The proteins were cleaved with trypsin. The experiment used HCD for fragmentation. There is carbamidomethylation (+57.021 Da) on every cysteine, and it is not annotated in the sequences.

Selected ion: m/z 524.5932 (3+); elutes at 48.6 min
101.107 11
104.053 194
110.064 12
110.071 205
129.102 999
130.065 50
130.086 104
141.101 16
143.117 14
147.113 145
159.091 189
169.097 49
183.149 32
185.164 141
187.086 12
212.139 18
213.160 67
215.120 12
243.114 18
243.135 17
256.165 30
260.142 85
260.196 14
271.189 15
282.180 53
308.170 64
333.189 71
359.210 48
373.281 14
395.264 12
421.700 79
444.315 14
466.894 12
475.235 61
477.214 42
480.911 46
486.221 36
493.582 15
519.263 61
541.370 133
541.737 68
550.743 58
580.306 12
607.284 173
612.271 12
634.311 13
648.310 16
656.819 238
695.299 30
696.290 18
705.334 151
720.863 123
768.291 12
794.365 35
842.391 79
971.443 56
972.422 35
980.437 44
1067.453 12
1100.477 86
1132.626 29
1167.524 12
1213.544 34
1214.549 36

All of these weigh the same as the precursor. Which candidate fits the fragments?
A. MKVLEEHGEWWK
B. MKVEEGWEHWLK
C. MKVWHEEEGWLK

A: MKVLEEHGEWWK.

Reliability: confident, 99%
Annotated peaks: 101.107 imm K | 104.053 imm M | 110.071 imm H | 129.102 y1-H2O | 130.086 y1-NH3 | 147.113 y1 | 159.091 imm W | 185.164 internal VL-CO | 213.160 internal VL | 243.114 b2-NH3 | 243.135 internal LE | 260.142 b2 | 333.189 y2 | 359.210 b3 | 421.700 y6^2+ | 477.214 y7-H2O^2+ | 480.911 y11^3+ | 486.221 y7^2+ | 541.737 y8-H2O^2+ | 550.743 y8^2+ | 607.284 y9^2+ | 648.310 y4 | 656.819 y10^2+ | 705.334 y5 | 720.863 y11^2+ | 842.391 y6 | 971.443 y7 | 1100.477 y8